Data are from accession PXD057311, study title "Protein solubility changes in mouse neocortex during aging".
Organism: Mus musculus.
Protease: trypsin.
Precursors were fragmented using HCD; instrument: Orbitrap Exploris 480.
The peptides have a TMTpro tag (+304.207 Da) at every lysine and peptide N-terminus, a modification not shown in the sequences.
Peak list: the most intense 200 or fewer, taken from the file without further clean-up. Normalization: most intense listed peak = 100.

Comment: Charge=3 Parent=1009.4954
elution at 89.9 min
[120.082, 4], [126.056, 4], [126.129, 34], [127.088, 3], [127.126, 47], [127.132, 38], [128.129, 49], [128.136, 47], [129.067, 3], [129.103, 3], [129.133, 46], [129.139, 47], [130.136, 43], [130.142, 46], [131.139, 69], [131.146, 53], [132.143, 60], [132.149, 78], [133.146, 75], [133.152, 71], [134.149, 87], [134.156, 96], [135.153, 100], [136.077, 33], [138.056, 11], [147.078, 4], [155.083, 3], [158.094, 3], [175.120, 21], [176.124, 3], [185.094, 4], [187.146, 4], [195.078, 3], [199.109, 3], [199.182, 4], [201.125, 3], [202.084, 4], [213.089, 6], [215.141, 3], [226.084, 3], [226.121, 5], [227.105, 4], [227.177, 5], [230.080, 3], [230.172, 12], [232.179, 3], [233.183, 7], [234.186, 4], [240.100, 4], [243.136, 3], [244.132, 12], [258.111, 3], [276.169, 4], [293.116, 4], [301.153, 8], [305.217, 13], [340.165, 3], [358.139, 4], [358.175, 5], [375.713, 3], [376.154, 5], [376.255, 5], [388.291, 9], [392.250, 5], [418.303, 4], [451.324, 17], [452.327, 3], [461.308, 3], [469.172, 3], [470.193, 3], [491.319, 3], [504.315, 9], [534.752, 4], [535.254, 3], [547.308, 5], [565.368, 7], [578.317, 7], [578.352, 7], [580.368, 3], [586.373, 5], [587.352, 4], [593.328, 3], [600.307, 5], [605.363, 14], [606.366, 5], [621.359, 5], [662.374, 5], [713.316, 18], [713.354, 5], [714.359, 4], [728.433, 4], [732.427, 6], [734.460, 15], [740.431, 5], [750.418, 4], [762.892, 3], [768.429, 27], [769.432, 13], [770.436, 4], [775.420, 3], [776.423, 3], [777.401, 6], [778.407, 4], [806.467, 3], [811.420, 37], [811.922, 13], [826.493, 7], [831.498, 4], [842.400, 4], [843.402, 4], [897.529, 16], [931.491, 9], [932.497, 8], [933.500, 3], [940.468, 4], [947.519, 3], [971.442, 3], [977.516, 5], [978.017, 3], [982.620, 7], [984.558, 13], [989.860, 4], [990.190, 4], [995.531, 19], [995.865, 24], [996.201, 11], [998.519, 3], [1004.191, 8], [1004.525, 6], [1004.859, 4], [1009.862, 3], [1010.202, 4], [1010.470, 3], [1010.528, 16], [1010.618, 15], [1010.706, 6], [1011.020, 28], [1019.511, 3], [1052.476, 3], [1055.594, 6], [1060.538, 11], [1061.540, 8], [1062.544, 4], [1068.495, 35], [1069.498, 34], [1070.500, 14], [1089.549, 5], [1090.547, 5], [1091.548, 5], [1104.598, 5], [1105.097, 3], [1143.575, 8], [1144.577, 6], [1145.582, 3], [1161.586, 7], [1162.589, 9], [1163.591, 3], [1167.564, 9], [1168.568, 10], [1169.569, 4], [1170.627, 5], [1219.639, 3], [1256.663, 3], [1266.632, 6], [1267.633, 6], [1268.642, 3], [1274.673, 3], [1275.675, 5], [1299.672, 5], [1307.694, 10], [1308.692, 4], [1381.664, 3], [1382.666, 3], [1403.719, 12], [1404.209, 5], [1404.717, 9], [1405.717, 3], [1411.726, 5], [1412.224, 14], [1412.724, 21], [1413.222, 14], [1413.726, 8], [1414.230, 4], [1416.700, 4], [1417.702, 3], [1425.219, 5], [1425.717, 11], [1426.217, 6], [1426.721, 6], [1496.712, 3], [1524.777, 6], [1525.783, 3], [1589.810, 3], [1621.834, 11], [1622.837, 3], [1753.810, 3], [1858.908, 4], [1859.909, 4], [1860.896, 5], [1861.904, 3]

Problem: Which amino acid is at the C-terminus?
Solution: Arginine, i.e. R.

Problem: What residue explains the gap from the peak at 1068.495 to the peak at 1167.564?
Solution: Subtraction gives 99.069, which matches the residue mass of valine (V) (99.068).

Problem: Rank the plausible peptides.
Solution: AQTYYETLEQNDVVPEENWHTR
Reliability: 99%

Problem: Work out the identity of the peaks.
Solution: 126.129 tag reporter, 127.126 tag reporter, 127.132 tag reporter, 128.129 tag reporter, 128.136 tag reporter, 129.133 tag reporter, 129.139 tag reporter, 130.136 tag reporter, 130.142 tag reporter, 131.139 tag reporter, 131.146 tag reporter, 132.143 tag reporter, 132.149 tag reporter, 133.146 tag reporter, 133.152 tag reporter, 134.149 tag reporter, 134.156 tag reporter, 135.153 tag reporter, 136.077 imm Y, 158.094 y1-NH3, 175.120 y1, 176.124 y1 M+1, 276.169 y2, 305.217 whole tag, 358.139 QND internal, 376.255 b1, 470.193 PEEN internal, 504.315 b2, 534.752 y8++, 535.254 y8++ M+1, 587.352 b3-H2O, 605.363 b3, 606.366 b3 M+1, 713.354 y5, 714.359 y5 M+1, 740.431 a4, 750.418 b4-H2O, 768.429 b4, 769.432 b4 M+1, 770.436 b4 M+2, 842.400 y6, 843.402 y6 M+1, 931.491 b5, 932.497 b5 M+1, 933.500 b5 M+2, 971.442 y7, 1060.538 b6, 1061.540 b6 M+1, 1062.544 b6 M+2, 1068.495 y8, 1069.498 y8 M+1, 1070.500 y8 M+2, 1143.575 b7-H2O, 1144.577 b7-H2O M+1, 1145.582 b7-H2O M+2, 1161.586 b7, 1162.589 b7 M+1, 1163.591 b7 M+2, 1167.564 y9, 1168.568 y9 M+1, 1169.569 y9 M+2, 1256.663 b8-H2O, 1266.632 y10, 1267.633 y10 M+1, 1268.642 y10 M+2, 1274.673 b8, 1275.675 b8 M+1, 1381.664 y11, 1382.666 y11 M+1, 1403.719 b9, 1404.717 b9 M+1, 1405.717 b9 M+2

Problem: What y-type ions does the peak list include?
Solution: y1, y2, y5, y6, y7, y8, y9, y10 and y11.

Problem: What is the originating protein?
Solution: DENN domain-containing protein 5A (Dennd5a, Q6PAL8), residues 1173 to 1194.